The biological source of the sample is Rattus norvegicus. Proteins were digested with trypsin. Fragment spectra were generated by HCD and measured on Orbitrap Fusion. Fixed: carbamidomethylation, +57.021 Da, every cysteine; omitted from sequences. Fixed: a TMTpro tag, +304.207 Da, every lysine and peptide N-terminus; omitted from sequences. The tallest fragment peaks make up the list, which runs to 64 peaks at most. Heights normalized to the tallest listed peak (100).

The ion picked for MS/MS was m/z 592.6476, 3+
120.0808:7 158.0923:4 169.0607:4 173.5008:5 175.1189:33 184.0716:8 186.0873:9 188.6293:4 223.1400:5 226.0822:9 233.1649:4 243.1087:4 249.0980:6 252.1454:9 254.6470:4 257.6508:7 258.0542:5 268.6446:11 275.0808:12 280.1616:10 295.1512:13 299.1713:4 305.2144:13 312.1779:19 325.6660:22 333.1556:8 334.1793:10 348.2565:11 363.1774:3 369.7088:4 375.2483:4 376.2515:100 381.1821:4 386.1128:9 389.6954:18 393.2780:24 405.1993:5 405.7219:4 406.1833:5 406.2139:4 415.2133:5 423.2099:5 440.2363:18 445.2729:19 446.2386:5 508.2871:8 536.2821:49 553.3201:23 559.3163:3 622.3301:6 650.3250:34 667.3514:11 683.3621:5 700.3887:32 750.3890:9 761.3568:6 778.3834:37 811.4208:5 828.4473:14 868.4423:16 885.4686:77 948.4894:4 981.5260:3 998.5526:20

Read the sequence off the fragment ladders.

The precursor appears at m/z 592.6476 with charge 3+; its neutral mass is 1774.921 Da.

y series, C-terminal end first, starting from the mass of water plus a proton (19.018):
y1 175.1189: +156.1011 = R
y2 312.1779: +137.0590 = H
y3 440.2363: +128.0584 = Q
y4 553.3201: +113.0838 = L/I
y5 700.3887: +147.0686 = F
y6 828.4473: +128.0586 = Q
y7 885.4686: +57.0213 = G
y8 998.5526: +113.0840 = L/I
Last y ion to MH+: 777.38 = a gap, left open

The b-ion series, read from the N-terminus, with a start of 1.007 (one proton):
b1 376.2515: +375.2442 = A with the terminal +304.21
b2 536.2821: +160.0306 = C(+57.02)
b3 650.3250: +114.0429 = N
b4 778.3834: +128.0584 = Q
b6 948.4894: +170.1060 = a gap consistent with A + V, or G + L/I

With a calculated mass of 1774.922 Da, ACNQLGQFLQHR is the matched peptide. Note that the steps do not separate L from I.

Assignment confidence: very high
Assigned peaks:
F immonium: 120.0808
y1-17: 158.0923
y1: 175.1189
int GQ: 186.0873
int NQ: 243.1087
int CN: 275.0808
y2-17: 295.1512
int QLG: 299.1713
cleaved tag: 305.2144
y2: 312.1779
int GQF: 333.1556
a1: 348.2565
b1: 376.2515
y6-17^2: 406.2139
y3-17: 423.2099
y3: 440.2363
int LGQF: 446.2386
a2: 508.2871
b2: 536.2821
y4: 553.3201
a3: 622.3301
b3: 650.3250
y5-17: 683.3621
y5: 700.3887
a4: 750.3890
b4-17: 761.3568
b4: 778.3834
y6-17: 811.4208
y6: 828.4473
y7-17: 868.4423
y7: 885.4686
b6: 948.4894
y8-17: 981.5260
y8: 998.5526